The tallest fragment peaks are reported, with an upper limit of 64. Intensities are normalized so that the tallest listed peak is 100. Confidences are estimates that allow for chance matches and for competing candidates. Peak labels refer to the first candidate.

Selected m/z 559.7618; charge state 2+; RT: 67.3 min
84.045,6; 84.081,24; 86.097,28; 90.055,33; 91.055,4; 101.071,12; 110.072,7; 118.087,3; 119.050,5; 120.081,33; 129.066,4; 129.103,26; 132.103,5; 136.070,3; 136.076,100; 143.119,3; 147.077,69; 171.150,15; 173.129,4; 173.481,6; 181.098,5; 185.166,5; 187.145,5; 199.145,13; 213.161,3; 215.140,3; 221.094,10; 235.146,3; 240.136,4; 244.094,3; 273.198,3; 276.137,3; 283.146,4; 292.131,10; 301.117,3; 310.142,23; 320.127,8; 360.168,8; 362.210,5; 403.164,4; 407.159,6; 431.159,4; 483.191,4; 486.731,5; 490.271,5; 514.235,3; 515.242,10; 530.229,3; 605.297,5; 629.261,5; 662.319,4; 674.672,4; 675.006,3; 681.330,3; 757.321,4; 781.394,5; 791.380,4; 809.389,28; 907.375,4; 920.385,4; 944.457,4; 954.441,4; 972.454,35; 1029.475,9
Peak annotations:
  136.076 immonium Y
  147.077 y2
  972.454 b8
  90.055 y1
  120.081 immonium F
  809.389 b7
  310.142 y3
  171.150 a2
  199.145 b2
  101.071 immonium Q
  292.131 y3-H2O
  221.094 int(YG)
  1029.475 b9
  320.127 int(DGF)
  84.045 immonium Q-NH3
  407.159 int(YQD)
  490.271 b4
  629.261 y6
  605.297 b5
  362.210 b3
  781.394 a7
  944.457 a8
  483.191 int(DGFY)
  129.066 y2-H2O
  791.380 b7-H2O
  757.321 y7
  920.385 y8
  662.319 b6
  954.441 b8-H2O
  301.117 int(QDG)
  514.235 y5
  244.094 int(QD)
Candidates: {"VVYQDGFYGA": "firm"}
Mods: none
Calculated monoisotopic mass: 1117.5080 Da
Measured neutral mass: 1117.509 Da

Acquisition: Species sampled: Homo sapiens. Experimental condition: run type: fraction series; strain: SK-N-MC expressing HLA-A*02:01; material: cells; health: Ewing sarcoma; treatment: interferon gamma; dose: 100 IU/mL; time: 24 h; extract: HLA class I peptides (bb7.2 immunoprecipitation); fraction: 7. Sample preparation did not include digestion with a protease. The spectra come from Orbitrap Fusion, and fragmentation was by HCD.